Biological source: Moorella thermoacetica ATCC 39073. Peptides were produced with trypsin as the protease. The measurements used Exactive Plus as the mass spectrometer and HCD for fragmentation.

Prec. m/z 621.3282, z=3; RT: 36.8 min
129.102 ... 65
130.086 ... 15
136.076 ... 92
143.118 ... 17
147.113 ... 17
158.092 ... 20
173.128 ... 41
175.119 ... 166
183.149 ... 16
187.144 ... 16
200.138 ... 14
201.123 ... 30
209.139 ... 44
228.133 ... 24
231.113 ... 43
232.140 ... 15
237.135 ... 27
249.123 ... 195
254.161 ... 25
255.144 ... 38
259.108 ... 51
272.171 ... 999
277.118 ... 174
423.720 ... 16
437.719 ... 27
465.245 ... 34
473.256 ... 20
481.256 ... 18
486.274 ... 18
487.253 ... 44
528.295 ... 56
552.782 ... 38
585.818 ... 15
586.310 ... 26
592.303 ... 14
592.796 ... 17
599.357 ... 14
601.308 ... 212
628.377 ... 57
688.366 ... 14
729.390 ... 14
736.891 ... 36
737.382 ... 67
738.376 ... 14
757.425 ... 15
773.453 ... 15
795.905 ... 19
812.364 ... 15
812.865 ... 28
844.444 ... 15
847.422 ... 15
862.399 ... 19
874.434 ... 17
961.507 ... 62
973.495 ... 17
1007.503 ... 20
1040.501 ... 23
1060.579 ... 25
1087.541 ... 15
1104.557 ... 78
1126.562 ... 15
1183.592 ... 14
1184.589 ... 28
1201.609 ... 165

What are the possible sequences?
  EFLPPYKNHHVLDPR | high, 99%

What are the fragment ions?
136.076: Imm-Y, 158.092: y1-NH3, 175.119: y1, 209.139: internal HV-CO, 237.135: internal HV, 249.123: a2, 254.161: y2-H2O, 255.144: y2-NH3, 259.108: b2-H2O, 272.171: y2, 277.118: b2, 465.245: internal HVLD, 487.253: b4, 599.357: y5, 688.366: y11++, 729.390: b12-H2O++, 736.891: y12++, 795.905: b13++, 1126.562: b9